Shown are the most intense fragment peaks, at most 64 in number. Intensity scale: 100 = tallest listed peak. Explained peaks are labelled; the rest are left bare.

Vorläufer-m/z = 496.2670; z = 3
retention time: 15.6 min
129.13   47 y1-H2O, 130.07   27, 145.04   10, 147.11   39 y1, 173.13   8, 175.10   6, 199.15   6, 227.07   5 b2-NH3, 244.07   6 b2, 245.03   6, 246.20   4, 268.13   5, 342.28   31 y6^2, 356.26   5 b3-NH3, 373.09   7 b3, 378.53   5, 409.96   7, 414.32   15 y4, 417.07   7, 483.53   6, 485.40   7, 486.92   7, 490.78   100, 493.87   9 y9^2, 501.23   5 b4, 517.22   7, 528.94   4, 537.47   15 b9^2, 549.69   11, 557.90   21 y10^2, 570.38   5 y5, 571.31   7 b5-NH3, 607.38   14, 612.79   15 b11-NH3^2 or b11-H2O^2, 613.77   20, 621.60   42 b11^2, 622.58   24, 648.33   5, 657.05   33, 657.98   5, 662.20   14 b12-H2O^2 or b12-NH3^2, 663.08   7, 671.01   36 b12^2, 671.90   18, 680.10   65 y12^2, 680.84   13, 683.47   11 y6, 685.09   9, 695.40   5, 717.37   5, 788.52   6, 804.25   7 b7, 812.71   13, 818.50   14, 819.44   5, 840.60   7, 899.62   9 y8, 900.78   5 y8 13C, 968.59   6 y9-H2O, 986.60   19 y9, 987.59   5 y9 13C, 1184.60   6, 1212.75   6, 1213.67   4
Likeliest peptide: KDEQSSELRPAVK
Reliability: firm, 99%
Close rivals: -
Monoisotopic mass: 1485.7787 Da
Precursor error: +0.3 ppm
Matched intensity: 50%
Backbone bonds with an ion: 10 of 12
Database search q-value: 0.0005
Protein: Myelin protein P0 (Mpz, A0A5F8MPM4)
Stretches of unproven order: S6-E7, P10-A11

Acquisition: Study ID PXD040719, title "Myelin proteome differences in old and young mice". The sample analysed here came from Mus musculus. Experimental condition: strain: C57BL/6J; material: sciatic nerve myelin fraction (pooled nerves); extract: myelin isolated by sucrose gradient ultracentrifugation. Digestion enzyme: trypsin. Peptides were fragmented with HCD and the spectra were recorded on Orbitrap Fusion Lumos. Fragments were measured at unit resolution, so match them within 0.5 m/z.